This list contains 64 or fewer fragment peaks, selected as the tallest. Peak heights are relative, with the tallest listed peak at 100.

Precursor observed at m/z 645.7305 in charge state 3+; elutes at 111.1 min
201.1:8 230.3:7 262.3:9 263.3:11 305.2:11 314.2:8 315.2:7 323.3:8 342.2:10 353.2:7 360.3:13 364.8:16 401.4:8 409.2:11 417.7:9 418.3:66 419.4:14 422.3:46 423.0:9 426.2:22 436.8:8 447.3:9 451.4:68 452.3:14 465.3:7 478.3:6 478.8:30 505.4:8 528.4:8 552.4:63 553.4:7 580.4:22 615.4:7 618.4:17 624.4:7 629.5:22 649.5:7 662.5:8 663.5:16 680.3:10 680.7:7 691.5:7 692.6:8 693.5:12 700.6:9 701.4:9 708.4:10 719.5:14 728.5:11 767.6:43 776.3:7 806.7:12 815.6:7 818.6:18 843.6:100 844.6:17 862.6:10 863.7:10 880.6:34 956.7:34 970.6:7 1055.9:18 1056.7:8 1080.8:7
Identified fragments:
y1	451.4
y2	552.4
y4	767.6
y5	880.6
b1	418.3
b3	629.5
b4	728.5
b5	843.6
b6	956.7
b6²⁺	478.8
b7	1055.9
b7²⁺	528.4
b10²⁺	692.6
y3-H2O	662.5
y3-NH3	663.5
y5-H2O	862.6
y5-NH3	863.7
a4	700.6
a5	815.6
b1 iso1	419.4
y1 iso1	452.3
y2 iso1	553.4
b5 iso1	844.6
Candidate peptides: {"(tmtpro)-LPNVDLVLSQTK(tmtpro)": 0.99}
Modifications: a TMTpro tag on the N-terminus and a TMTpro tag on K12
Chemical formula: C75[13C]14H153N17[15N]4O25
Error: -0.0 ppm
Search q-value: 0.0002
From protein: Laminin subunit beta-3 (LAMB3, Q13751)
Position in protein: 942-953
Taxon: Homo sapiens
Residues the ladder does not order: P2-N3, S9-Q10

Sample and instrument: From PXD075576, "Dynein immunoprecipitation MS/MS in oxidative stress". Organism of origin: Homo sapiens. Protein digestion was performed with trypsin. Acquired on Orbitrap Eclipse with HCD. Fragments were measured at unit resolution, so match them within 0.5 m/z.